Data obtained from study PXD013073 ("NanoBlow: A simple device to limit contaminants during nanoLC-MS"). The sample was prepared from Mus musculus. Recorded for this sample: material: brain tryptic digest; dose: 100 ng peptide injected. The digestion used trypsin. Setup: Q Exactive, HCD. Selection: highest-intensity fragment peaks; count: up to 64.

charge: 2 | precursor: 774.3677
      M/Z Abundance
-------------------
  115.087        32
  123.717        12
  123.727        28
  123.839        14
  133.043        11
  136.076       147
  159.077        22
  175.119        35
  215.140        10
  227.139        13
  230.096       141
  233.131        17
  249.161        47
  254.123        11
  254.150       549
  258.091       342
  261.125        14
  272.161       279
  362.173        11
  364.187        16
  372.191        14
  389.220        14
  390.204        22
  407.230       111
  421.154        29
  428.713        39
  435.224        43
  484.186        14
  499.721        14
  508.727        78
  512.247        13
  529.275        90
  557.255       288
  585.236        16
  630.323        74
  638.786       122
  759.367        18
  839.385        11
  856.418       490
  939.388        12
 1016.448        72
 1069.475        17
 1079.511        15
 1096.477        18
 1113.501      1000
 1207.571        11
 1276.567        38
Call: ASLYPC[Carbamidomethyl]PETPQER
Match probability: 0.99
Modified residues: carbamidomethylation on C6 | Theoretical neutral mass: 1546.7086 Da | Error: +7.9 ppm | Intensity explained: 94% | Bonds covered: 9 of 12 | From protein: V-type proton ATPase 116 kDa subunit a 1 (Atp6v0a1, Q9Z1G4) | Location: 249-261 | Species: Mus musculus | Residues the ladder does not order: A1-S2, P10-E12
Interpreted peaks:
133.043,imm C(cam)
136.076,imm Y
159.077,b2
175.119,y1
230.096,int PC[Carbamidomethyl]-CO
233.131,int YP-CO
254.150,b3-H2O
258.091,int PC[Carbamidomethyl]
261.125,int YP
272.161,b3
364.187,int SLY
407.230,a4
421.154,int YPC[Carbamidomethyl]
428.713,y7^2
435.224,b4
484.186,int PC[Carbamidomethyl]PE
499.721,y8-H2O^2
508.727,y8^2
512.247,y4-NH3
529.275,y4
557.255,y9^2
585.236,int PC[Carbamidomethyl]PET
630.323,y5
638.786,y10^2
759.367,y6
839.385,y7-NH3
856.418,y7
1016.448,y8
1096.477,y9-NH3
1113.501,y9
1276.567,y10